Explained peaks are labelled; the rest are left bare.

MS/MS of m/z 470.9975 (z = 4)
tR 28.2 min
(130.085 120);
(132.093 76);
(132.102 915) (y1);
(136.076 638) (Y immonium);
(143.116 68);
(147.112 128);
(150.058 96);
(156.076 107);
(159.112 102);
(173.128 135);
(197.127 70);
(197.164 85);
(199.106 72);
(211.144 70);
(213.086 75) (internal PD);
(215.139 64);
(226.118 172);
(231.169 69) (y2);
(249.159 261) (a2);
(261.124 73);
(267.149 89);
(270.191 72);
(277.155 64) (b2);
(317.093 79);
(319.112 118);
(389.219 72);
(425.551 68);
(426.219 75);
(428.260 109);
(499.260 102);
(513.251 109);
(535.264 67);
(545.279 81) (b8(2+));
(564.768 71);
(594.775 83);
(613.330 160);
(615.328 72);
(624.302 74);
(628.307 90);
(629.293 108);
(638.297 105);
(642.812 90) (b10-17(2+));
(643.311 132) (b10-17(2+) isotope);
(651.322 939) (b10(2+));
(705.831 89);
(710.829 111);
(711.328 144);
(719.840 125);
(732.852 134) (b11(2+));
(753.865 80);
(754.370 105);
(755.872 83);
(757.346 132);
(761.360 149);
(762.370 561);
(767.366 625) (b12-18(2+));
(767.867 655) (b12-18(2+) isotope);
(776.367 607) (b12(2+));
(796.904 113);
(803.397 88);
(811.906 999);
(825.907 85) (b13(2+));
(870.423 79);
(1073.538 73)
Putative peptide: LYEYARRHPDYSVVL (almost certain, 99%)
Mods: none
Chemical formula: C87H129N23O24
Precursor error: +1.5 ppm
Bond coverage: 7 of 14
Protein match: Albumin (ALB, P02768)
Residues: 355-369
Protein's organism: Homo sapiens
Residues the ladder does not order: L1-Y2, E3-H8, P9-D10

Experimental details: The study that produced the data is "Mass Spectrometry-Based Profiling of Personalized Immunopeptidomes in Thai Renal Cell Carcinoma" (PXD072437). Organism(s): Homo sapiens. Immunopeptidomes of renal cell carcinoma tumours from 13 patients were profiled to find tumour-specific HLA class I ligands and neoantigens. Patient exome sequencing gave personalised protein databases. Peptides were identified by database search and de novo sequencing, and each tumour's peptides were fractionated and run as a fraction series. Conditions of this sample: material: kidney tumour tissue; clinical group: renal cell carcinoma; extract: HLA class I immunopeptides (W6/32 immunoprecipitation); fraction: 4. The peptides were not produced by a protease digestion step. The spectra were recorded on Q Exactive HF.